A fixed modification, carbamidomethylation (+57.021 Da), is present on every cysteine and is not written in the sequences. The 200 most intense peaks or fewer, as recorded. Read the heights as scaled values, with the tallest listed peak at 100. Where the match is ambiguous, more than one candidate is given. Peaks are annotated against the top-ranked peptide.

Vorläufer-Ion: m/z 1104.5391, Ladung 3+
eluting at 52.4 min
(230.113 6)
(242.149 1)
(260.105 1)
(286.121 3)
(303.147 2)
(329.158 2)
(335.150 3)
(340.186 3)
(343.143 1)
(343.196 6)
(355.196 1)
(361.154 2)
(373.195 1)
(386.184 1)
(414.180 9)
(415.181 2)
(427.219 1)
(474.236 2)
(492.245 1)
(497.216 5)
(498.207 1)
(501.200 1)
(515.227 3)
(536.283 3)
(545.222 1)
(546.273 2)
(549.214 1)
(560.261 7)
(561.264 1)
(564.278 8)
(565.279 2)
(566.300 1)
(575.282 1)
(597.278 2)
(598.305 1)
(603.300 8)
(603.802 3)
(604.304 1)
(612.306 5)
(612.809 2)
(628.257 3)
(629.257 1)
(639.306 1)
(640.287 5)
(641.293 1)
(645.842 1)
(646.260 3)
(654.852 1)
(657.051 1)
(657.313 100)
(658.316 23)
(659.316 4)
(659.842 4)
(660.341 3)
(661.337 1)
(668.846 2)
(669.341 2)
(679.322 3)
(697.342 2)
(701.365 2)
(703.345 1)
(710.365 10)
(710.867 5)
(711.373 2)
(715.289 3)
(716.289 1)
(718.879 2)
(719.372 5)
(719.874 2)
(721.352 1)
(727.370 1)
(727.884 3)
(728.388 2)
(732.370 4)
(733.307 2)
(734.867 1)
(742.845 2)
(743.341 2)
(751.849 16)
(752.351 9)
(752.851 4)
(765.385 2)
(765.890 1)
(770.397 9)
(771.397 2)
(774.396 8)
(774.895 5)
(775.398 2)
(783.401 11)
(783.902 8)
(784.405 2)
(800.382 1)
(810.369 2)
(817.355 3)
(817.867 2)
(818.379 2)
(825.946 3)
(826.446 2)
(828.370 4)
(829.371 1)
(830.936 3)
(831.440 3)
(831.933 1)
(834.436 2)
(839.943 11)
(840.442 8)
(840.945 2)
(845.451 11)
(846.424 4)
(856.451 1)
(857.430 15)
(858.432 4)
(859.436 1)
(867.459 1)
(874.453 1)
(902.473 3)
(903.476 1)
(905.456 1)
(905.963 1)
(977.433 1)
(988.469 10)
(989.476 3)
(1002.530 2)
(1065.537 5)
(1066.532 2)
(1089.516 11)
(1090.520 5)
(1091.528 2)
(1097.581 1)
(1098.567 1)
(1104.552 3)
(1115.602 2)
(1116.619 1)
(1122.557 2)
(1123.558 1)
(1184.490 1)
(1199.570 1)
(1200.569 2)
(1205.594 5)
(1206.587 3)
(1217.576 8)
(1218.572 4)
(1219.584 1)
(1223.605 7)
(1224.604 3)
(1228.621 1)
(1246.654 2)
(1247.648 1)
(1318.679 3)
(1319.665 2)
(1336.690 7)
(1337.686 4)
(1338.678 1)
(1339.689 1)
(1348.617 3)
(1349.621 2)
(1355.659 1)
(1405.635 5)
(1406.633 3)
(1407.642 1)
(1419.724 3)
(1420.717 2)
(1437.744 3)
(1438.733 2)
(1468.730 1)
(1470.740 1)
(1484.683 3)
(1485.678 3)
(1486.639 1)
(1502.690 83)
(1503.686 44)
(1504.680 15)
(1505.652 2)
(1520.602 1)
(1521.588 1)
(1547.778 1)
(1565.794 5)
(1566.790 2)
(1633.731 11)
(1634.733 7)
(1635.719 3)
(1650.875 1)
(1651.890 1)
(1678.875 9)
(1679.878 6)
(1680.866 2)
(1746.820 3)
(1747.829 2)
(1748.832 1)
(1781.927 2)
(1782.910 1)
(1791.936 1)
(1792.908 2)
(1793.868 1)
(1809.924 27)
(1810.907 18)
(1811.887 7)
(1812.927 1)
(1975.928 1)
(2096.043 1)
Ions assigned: 657.31 is y5, 1502.69 is y13, 1503.69 is y13 iso1, 1809.92 is b17, 658.32 is y5 iso1, 751.85 is y13++, 857.43 is y7, 1504.68 is y13 iso2, 783.40 is b15++, 1089.52 is y9, 839.94 is b16++, 845.45 is b8, 1633.73 is y14, 710.37 is b14-H2O++, 988.47 is y8, 1678.88 is b16, 414.18 is int PGMQ, 752.35 is y13++ iso1, 770.40 is y6, 774.40 is b15-H2O++, 1217.58 is y10, 564.28 is b5, 783.90 is b15++ iso1, 840.44 is b16++ iso1, 603.30 is b12-H2O++, 1336.69 is b13, 560.26 is y4, 1634.73 is y14 iso1, 1223.61 is b12, 230.11 is int TQ, 1679.88 is b16 iso1, 343.20 is int ITQ, 1065.54 is b10, 1405.64 is y12, 640.29 is y5-NH3, 1090.52 is y9 iso1, 710.87 is b14-H2O++ iso1, 774.90 is b15-H2O++ iso1, 719.37 is b14++, 1565.79 is b15, 612.31 is b12++, 858.43 is y7 iso1, 1337.69 is b13 iso1, 659.32 is y5 iso2, 659.84 is b13-H2O++, 732.37 is b7, 1218.57 is y10 iso1, 752.85 is y13++ iso2, 1437.74 is b14, 515.23 is int PGMQT, 830.94 is b16-H2O++, 989.48 is y8 iso1, 1746.82 is y15, 603.80 is b12-H2O++ iso1, 340.19 is b3, 660.34 is b13-H2O++ iso1, 1348.62 is y11, 286.12 is int MPG, 1406.63 is y12 iso1, 1318.68 is b13-H2O, 1419.72 is b14-H2O, 1224.60 is b12 iso1, 1484.68 is y13-H2O, 902.47 is b9, 536.28 is a5, 831.44 is b16-H2O++ iso1, 335.15 is y2, 1485.68 is y13-H2O iso1, 612.81 is b12++ iso1, 1066.53 is b10 iso1, 1566.79 is b15 iso1, 840.95 is b16++ iso2, 771.40 is y6 iso1, 784.41 is b15++ iso2, 719.87 is b14++ iso1, 1122.56 is b11, 329.16 is y5++, 668.85 is b13++, 742.85 is y13-H2O++, 1781.93 is a17, 1747.83 is y15 iso1, 1420.72 is b14-H2O iso1, 1349.62 is y11 iso1, 775.40 is b15-H2O++ iso2, 711.37 is b14-H2O++ iso2, 743.34 is y13-H2O++ iso1, 1091.53 is y9 iso2, 1792.91 is b17-NH3, 565.28 is b5 iso1, 361.15 is int MQT, 474.24 is int TQLM, 415.18 is int PGMQ iso1, 1547.78 is b15-H2O, 905.46 is b17++, 903.48 is b9 iso1, 242.15 is int QL, 859.44 is y7 iso2, 561.26 is y4 iso1, 1650.88 is a16, 1219.58 is y10 iso2, 1407.64 is y12 iso2, 1339.69 is b13 iso3, 1123.56 is b11 iso1, 1748.83 is y15 iso2, 427.22 is b4, 641.29 is y5-NH3 iso1, 260.11 is int MQ, 1651.89 is a16 iso1, 1338.68 is b13 iso2, 905.96 is b17++ iso1, 604.30 is b12-H2O++ iso2, 343.14 is int MQT-H2O, 1975.93 is y17, 1199.57 is y10-H2O
Peptide candidates:
1. PIESHPAIGYGTITQLMPGMQTMSLPPQCR [0.99]
Mods: only the fixed ones
Theoretical neutral mass: 3310.5971 Da
Error: -0.5 ppm
Share of listed intensity explained: 81%
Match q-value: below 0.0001
Neutral mass: 3310.595 Da
Residues the ladder does not order: P1-E3, P6-A7, P27-Q28, C29-R30

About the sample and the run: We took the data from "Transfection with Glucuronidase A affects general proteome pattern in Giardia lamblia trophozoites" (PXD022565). Organism(s): Giardia duodenalis assemblage B. The sample: strain: WBC6; material: trophozoites; genotype: wild type (untransfected); medium: modified TYI-S-33. Cleavage enzyme: trypsin. Acquisition: HCD on Q Exactive HF.